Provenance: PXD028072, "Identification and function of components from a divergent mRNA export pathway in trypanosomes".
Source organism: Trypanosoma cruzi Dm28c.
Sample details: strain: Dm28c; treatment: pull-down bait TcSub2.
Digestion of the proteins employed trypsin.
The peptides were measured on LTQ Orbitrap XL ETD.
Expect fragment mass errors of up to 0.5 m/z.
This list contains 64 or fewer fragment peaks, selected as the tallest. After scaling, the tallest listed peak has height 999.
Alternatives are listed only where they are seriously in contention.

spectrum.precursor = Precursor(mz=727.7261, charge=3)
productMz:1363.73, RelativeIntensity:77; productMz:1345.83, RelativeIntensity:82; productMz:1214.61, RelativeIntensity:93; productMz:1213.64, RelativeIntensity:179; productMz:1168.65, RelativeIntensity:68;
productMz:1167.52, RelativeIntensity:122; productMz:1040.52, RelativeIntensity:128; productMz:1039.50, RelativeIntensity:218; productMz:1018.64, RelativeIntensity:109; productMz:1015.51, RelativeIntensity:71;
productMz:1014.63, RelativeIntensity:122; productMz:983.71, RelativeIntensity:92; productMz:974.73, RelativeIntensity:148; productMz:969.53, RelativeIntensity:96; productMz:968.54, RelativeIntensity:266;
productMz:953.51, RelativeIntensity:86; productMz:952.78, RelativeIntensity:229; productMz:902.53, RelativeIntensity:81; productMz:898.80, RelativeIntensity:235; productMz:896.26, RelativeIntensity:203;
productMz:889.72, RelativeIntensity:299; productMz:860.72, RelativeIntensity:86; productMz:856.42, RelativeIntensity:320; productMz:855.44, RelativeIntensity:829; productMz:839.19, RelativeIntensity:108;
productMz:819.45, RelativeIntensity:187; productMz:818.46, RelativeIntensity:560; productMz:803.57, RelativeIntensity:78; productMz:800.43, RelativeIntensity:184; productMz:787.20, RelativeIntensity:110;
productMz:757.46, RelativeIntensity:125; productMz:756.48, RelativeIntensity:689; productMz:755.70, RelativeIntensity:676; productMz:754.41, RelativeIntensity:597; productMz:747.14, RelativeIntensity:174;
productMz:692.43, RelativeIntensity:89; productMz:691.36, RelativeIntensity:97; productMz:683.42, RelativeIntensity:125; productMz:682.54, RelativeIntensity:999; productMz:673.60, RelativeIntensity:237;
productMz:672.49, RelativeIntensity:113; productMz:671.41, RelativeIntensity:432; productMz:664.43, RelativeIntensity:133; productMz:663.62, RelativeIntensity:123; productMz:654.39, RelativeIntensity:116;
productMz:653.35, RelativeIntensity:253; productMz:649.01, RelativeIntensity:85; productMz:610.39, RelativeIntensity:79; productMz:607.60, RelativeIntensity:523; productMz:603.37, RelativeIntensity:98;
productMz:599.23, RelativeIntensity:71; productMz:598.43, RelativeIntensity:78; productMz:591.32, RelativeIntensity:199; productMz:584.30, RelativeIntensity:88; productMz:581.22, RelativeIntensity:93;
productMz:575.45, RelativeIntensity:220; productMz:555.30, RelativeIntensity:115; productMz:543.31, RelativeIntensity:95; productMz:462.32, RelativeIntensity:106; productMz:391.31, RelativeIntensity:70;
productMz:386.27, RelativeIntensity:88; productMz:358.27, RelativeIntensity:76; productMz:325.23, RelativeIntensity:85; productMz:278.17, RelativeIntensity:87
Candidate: SQGITALFPVQALTYEAIMK
Confidence: 99%
Chemical formula: C100H161N23O29S
Intensity explained: 72%
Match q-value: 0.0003
Taxon: Trypanosoma cruzi
Observed mass: 2180.156 Da
Identified fragments: 278.17 is y2, 358.27 is a4, 386.27 is b4, 391.31 is y3, 462.32 is y4, 575.45 is y10-H2O++, 584.30 is y10++, 591.32 is y5, 598.43 is b12-H2O++, 607.60 is b12++, 653.35 is b7-H2O, 671.41 is b7, 672.49 is b7 isotope, 682.54 is y12++, 754.41 is y6, 755.70 is y13++, 800.43 is b8-H2O, 803.57 is y14-H2O++, 818.46 is b8, 819.45 is b8 isotope, 855.44 is y7, 856.42 is y7 isotope, 860.72 is b16++, 896.26 is b17++, 898.80 is y16++, 952.78 is b18++, 968.54 is y8, 969.53 is y8 isotope, 974.73 is y18-H2O++, 983.71 is y18++, 1014.63 is b10, 1015.51 is b10 isotope, 1039.50 is y9, 1040.52 is y9 isotope, 1167.52 is y10, 1168.65 is y10 isotope, 1213.64 is b12, 1214.61 is b12 isotope, 1363.73 is y12